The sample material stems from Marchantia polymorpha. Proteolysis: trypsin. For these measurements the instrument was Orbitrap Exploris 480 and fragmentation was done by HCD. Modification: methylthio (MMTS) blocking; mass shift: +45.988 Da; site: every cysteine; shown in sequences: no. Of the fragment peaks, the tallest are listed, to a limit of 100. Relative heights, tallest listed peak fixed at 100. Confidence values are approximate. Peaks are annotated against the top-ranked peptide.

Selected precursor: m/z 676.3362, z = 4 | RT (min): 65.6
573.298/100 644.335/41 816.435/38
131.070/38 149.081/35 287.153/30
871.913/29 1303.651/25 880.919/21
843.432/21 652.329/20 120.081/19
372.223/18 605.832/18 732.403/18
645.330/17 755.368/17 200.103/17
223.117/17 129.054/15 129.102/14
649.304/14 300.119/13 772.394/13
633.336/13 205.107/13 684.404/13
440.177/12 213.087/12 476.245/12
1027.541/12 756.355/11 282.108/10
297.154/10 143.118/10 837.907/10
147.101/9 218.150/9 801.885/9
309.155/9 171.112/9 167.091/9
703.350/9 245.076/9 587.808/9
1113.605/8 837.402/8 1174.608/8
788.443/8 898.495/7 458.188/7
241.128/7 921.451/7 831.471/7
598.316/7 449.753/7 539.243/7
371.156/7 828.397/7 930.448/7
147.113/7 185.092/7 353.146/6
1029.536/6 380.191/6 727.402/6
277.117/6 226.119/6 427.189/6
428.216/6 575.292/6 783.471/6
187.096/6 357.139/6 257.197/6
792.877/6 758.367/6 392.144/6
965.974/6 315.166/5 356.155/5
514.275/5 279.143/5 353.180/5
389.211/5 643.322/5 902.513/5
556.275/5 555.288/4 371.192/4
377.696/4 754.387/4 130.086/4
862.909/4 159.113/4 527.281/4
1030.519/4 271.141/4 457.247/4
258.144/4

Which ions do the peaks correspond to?
147.113 (y1 +K); 218.150 (y2 +A); 389.211 (y4 +GN); 476.245 (y5 +S); 573.298 (y6 +P); 287.153 (y6(2+)); 644.335 (y7 +A); 772.394 (y8 +Q); 843.432 (y9 +A); 1029.536 (y11 +SV); 257.197 (b2 +KK); 129.102 (b2(2+)); 684.404 (b7); 783.471 (b8 +V); 898.495 (b9 +D); 449.753 (b9(2+)); 1027.541 (b10 +E); 514.275 (b10(2+)); 1174.608 (b11 +F); 587.808 (b11(2+)); 1303.651 (b12 +E); 652.329 (b12(2+)); 758.367 (b14(2+) +PD); 801.885 (b15(2+) +S); 837.402 (b16(2+) +A); 880.919 (b17(2+) +S); 930.448 (b18(2+) +V); 965.974 (b19(2+) +A); 130.086 (y1-NH3); 315.166 (y3-NH3); 555.288 (y6-H2O); 556.275 (y6-NH3); 754.387 (y8-H2O); 755.368 (y8-NH3); 377.696 (y8-H2O(2+)); 756.355 (y16-NH3(2+)); 643.322 (b12-H2O(2+)); 792.877 (b15-H2O(2+)); 828.397 (b16-H2O(2+)); 871.913 (b17-H2O(2+)); 921.451 (b18-H2O(2+)); 143.118 (AV-CO internal); 171.112 (AV internal); 185.092 (PS internal); 200.103 (AQ internal); 213.087 (PD internal); 245.076 (DE internal); 258.144 (ASV internal); 271.141 (AQA internal); 277.117 (EF internal); 282.108 (PDS-H2O internal); 297.154 (QAP internal); 300.119 (PDS internal); 356.155 (PSGN internal); 371.156 (PDSA internal); 392.144 (DEF internal); 428.216 (PTSAA internal); 458.188 (PDSAS internal); 527.281 (PTSAAV internal); 120.081 (imm. F); 837.907 (b16(2+)+i)

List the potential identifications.
KKPTSAAVDEFEPDSASVAQAPSGNAK [confident]